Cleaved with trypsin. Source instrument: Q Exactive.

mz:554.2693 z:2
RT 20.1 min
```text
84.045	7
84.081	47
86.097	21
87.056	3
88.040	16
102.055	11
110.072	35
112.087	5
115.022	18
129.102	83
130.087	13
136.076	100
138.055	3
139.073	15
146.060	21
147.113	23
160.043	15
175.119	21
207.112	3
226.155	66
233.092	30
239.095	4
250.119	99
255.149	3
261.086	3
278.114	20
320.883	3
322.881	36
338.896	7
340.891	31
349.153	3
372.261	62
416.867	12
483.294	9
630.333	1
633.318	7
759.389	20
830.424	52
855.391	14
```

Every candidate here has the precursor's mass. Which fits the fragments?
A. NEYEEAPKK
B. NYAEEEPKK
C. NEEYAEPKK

Answer: B
The b and y ion matches total 2 for A, 6 for B and 2 for C.

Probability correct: 98%
What each peak is:
mz,ion
136.076,imm. Y
250.119,a(2)
129.102,y(1)-H2O
226.155,internal PK
372.261,y(3)
830.424,y(7)
84.081,imm. K-NH3
147.113,y(1)
278.114,b(2)
759.389,y(6)
130.087,y(1)-NH3
102.055,imm. E
483.294,y(4)-H2O
84.045,imm. E-H2O
261.086,b(2)-NH3
349.153,b(3)
87.056,a(1)